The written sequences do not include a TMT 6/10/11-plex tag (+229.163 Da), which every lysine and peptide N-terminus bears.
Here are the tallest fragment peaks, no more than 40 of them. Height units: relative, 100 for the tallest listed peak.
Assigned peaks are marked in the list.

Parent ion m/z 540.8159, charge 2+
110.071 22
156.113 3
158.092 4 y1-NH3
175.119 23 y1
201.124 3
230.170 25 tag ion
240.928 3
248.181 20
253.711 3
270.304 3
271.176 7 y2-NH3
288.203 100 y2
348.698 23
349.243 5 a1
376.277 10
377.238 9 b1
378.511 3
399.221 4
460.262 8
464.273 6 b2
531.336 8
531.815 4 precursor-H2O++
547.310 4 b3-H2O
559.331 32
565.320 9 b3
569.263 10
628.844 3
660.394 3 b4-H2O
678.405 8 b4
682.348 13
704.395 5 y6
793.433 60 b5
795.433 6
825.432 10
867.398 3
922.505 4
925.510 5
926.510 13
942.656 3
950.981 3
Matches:
- FSTIDLR: 95%
Mods: only the fixed ones | Calculated mass: 1079.6178 Da | Error: -0.5 ppm | Matched intensity: 56% | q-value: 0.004 | Order not fixed by the main ion series: none

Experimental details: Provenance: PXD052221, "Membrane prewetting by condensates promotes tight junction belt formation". Organism: Canis lupus familiaris. Conditions of this sample: strain: MDCK-II. Digestion was done with trypsin. Source instrument: Orbitrap Fusion Lumos.